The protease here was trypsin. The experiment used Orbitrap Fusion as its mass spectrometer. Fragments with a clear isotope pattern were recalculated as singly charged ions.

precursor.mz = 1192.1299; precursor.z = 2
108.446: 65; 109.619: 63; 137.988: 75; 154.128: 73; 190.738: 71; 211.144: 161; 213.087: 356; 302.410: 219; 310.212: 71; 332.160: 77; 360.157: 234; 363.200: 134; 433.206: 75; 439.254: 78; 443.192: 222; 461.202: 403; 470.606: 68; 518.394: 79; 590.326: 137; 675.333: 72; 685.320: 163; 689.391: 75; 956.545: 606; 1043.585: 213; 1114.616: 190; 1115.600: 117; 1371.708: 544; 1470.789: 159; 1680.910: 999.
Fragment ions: 363.200 -> y(3) +STR | 590.326 -> y(5) +NI | 689.391 -> y(6) +V | 956.545 -> y(9) +PAV | 1043.585 -> y(10) +S | 1114.616 -> y(11) +A | 1371.708 -> y(13) +EQ | 1470.789 -> y(14) +V | 1680.910 -> y(16) +PL | 685.320 -> b(6)-H2O | 211.144 -> internal-LP | 213.087 -> internal-PD | 310.212 -> internal-PLV | 360.157 -> internal-PDF | 439.254 -> internal-PLVE | 461.202 -> internal-PDFT
Proposed sequence: ELPDFTPLVEQASPAVVNISTR (0.90)
Formula: C106H171N27O35
Calculated monoisotopic mass: 2382.2431 Da
Mass error: +0.9 ppm
Cleavages seen: 9 of 21
Observed mass: 2382.245 Da
Termini: one end was not made by the enzyme
Order taken from the database: E1-T6, P7-L8, E10-Q11, P14-V16, N18-I19, S20-R22